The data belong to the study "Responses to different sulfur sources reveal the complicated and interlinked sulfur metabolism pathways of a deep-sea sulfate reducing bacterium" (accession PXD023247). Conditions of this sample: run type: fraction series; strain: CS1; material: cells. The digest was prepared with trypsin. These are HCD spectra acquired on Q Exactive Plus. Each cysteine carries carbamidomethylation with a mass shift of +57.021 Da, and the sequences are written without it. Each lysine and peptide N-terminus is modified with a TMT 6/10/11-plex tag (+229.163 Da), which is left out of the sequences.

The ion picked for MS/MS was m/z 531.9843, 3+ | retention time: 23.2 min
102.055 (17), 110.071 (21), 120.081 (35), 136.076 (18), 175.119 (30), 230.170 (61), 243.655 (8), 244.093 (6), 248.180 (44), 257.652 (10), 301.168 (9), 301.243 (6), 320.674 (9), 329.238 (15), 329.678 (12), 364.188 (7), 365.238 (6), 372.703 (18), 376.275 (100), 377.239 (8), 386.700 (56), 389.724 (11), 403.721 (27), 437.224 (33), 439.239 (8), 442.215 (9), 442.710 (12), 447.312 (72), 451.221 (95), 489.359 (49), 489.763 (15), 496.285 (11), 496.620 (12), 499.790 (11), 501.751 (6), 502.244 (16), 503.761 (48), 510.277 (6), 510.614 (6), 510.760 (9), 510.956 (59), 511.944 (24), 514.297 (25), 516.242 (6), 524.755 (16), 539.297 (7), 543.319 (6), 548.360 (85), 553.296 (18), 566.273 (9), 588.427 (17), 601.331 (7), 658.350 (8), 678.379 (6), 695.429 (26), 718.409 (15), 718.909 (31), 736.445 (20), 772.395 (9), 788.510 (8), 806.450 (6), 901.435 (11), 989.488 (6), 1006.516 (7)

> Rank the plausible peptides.
RQYEAEVLK
Match probability: 99%

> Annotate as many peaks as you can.
- E immonium, 102.06
- Y immonium, 136.08
- intact tag, 230.17
- y1+, 376.28
- b4++, 403.72
- b5++, 439.24
- y2+, 489.36
- b6++, 503.76
- b7++, 553.30
- y3+, 588.43
- y5+, 788.51
- b6-NH3+, 989.49
- b6+, 1006.52
Probable co-eluting peptide: FHSGNEFTAK [z=3] - y2+ 447.31, b2+ 514.30, y3+ 548.36, b3+ 601.33, b4+ 658.35, y4+ 695.43, b5+ 772.40, b6+ 901.44